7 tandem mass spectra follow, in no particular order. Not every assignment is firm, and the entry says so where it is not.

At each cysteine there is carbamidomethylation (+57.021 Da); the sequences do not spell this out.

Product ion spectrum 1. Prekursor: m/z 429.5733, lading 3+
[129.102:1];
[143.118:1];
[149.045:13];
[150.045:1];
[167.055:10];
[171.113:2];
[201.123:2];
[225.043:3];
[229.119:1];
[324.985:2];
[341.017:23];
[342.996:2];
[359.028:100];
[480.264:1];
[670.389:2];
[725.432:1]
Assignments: 201.123 is a2; 229.119 is b2; 480.264 is y9++
Suggested sequence: VEVAGDKVNVTR
ID confidence: 60%
Could also be: other, probability 40%

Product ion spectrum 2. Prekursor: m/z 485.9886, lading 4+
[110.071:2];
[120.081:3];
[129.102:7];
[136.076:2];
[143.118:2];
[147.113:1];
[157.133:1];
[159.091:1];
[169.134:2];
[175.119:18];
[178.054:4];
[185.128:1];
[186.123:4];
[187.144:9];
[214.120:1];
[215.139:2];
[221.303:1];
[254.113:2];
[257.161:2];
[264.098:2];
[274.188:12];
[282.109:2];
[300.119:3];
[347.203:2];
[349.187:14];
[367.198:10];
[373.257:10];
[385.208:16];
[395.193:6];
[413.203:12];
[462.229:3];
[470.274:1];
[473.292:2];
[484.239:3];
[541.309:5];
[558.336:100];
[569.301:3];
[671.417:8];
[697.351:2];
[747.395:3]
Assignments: 110.071 is H immonium; 175.119 is y1; 186.123 is a2; 214.120 is b2; 347.203 is y3; 462.229 is y4; 747.395 is y7
Suggested sequence: NVDGHDADEIKTAIDTAR
ID confidence: 90%
Could also be: none
Modified residues: none
Formula: C79H129N25O32
Theoretical neutral mass: 1939.9235 Da
Cleavages seen: 5 of 17
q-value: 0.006

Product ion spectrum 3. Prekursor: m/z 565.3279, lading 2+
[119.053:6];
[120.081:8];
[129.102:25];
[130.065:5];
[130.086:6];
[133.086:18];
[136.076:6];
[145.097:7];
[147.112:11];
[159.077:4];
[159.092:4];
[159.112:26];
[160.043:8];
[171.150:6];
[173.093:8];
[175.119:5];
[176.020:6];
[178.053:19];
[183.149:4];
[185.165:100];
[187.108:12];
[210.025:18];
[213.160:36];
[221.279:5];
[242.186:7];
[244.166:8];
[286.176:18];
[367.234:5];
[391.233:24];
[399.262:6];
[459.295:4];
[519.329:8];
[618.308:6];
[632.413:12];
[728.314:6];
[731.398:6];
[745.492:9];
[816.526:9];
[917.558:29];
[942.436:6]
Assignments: 129.102 is y1-H2O; 130.086 is y1-NH3; 147.112 is y1; 185.165 is a2; 213.160 is b2; 286.176 is int VSV; 399.262 is b4; 618.308 is y5; 731.398 is y6
Suggested sequence: LVSVIDQIDK
ID confidence: 90%
Could also be: none
Modified residues: none
Formula: C50H88N12O17
Theoretical neutral mass: 1128.6390 Da
Cleavages seen: 4 of 9
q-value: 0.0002

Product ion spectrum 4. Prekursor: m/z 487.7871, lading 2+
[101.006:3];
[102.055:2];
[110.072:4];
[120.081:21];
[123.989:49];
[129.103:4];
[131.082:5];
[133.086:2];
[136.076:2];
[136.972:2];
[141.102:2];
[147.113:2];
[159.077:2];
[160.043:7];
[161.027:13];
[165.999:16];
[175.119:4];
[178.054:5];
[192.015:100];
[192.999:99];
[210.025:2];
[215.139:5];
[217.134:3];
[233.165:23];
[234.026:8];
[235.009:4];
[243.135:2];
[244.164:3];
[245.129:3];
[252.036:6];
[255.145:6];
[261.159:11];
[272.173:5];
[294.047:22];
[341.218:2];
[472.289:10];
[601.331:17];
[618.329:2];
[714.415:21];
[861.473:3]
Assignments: 102.055 is E immonium; 120.081 is F immonium; 175.119 is y1; 233.165 is a2; 255.145 is y2-NH3; 261.159 is b2; 272.173 is y2; 472.289 is y4; 601.331 is y5; 714.415 is y6; 861.473 is y7
Suggested sequence: LFIESIPR
ID confidence: 99%
Could also be: none
Modified residues: none
Formula: C46H75N11O12
Theoretical neutral mass: 973.5597 Da
Cleavages seen: 6 of 7
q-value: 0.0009

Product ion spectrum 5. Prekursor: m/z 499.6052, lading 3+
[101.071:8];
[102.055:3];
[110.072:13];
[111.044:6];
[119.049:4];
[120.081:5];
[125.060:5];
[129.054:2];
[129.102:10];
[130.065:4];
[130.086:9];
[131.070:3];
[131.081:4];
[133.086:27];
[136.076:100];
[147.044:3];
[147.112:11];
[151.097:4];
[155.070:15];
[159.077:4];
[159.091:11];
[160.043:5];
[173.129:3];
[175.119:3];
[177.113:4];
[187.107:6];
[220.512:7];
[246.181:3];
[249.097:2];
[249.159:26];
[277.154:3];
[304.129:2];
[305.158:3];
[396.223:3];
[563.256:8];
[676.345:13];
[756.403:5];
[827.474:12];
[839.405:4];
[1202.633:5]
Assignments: 101.071 is Q immonium; 110.072 is H immonium; 129.102 is y1-H2O; 130.086 is y1-NH3; 136.076 is Y immonium; 147.112 is y1; 159.091 is W immonium; 246.181 is y2; 249.159 is a2; 277.154 is b2; 396.223 is int PQVA; 827.474 is y7
Suggested sequence: YLQQHPQVAWVK
ID confidence: 90%
Could also be: none
Modified residues: none
Formula: C71H105N19O17
Theoretical neutral mass: 1495.7936 Da
Cleavages seen: 4 of 11
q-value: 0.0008

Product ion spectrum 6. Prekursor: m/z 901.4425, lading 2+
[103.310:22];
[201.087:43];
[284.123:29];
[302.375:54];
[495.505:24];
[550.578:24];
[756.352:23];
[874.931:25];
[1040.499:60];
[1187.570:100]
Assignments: 201.087 is b2; 756.352 is y6; 1040.499 is y9; 1187.570 is y10
Suggested sequence: EAAETLFGNLFFSAER
ID confidence: 90%
Could also be: none
Modified residues: none
Formula: C82H120N20O26
Theoretical neutral mass: 1800.8683 Da
Cleavages seen: 4 of 15
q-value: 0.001

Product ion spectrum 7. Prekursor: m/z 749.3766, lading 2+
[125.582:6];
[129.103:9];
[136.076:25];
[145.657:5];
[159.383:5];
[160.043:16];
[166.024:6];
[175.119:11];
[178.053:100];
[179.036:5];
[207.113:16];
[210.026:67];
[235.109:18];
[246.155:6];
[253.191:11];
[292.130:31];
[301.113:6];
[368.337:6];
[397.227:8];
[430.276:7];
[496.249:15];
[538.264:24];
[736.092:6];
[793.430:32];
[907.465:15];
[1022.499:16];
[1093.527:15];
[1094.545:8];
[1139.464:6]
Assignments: 136.076 is Y immonium; 175.119 is y1; 207.113 is a2; 235.109 is b2; 246.155 is y2; 292.130 is b3; 301.113 is int ADN; 397.227 is y7++; 430.276 is y4; 538.264 is y10-H2O++; 793.430 is y7; 907.465 is y8; 1022.499 is y9; 1093.527 is y10
Suggested sequence: YAGLADNPEHALAR
ID confidence: 99%
Could also be: none
Modified residues: none
Formula: C65H100N20O21
Theoretical neutral mass: 1496.7372 Da
Cleavages seen: 9 of 13
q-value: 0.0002

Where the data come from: The protease here was trypsin. MS instrument: Orbitrap Fusion. The software merged each recognised isotope cluster into one peak at charge 1.